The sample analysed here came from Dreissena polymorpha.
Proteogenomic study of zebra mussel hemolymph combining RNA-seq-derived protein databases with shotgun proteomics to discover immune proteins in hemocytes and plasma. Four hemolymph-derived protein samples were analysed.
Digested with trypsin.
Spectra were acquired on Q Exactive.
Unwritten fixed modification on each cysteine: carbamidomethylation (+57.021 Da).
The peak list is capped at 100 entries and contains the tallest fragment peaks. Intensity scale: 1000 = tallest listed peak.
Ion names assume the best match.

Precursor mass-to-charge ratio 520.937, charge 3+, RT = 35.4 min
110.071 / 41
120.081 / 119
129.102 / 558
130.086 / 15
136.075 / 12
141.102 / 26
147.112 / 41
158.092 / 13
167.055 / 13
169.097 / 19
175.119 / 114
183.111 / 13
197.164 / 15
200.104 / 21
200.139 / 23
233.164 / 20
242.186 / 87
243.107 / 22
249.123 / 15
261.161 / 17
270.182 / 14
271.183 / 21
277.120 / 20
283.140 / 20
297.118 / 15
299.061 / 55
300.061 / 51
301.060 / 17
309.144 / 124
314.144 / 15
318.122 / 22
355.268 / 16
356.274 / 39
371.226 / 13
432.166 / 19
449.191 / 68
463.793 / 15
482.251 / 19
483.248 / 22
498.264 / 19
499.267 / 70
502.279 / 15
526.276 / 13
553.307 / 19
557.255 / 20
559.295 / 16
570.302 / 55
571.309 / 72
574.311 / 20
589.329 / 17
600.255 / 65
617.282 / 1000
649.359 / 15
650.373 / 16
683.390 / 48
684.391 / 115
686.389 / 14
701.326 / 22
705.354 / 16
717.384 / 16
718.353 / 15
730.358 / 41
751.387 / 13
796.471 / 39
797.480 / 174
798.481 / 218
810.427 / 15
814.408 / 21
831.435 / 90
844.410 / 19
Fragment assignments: y1 +R at 175.119 | y3 +NC at 449.191 | y5 +PA at 617.282 | y5(2+) at 309.144 | y6 +L at 730.358 | y7 +N at 844.410 | b2 +IK at 242.186 | b3 +E at 371.226 | b5 +FA at 589.329 | b7 +QN at 831.435 | y1-NH3 at 158.092 | y2-NH3 at 318.122 | y3-NH3 at 432.166 | y5-NH3 at 600.255 | b7-NH3 at 814.408 | internal PA-CO at 141.102 | internal PA at 169.097 | internal AQ at 200.104 | internal QN at 243.107 | internal EF-CO at 249.123 | internal EF at 277.120 | internal PAN at 283.140 | internal AQN at 314.144 | imm F at 120.081
Match: IKEFAQNLPANCR
Confidence in the match: secure
Theoretical neutral mass: 1559.7878 Da; Matched intensity: 49%; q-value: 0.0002; Protein: Phosphatase PP2A regulatory subunit A/Splicing factor 3B subunit 1-like HEAT repeat domain-containing protein (DPMN_058194, A0A9D4C1Q3); Precursor neutral mass: 1559.789 Da; Residues the ladder does not order: I1-K2, F4-A5, P9-A10, N11-C12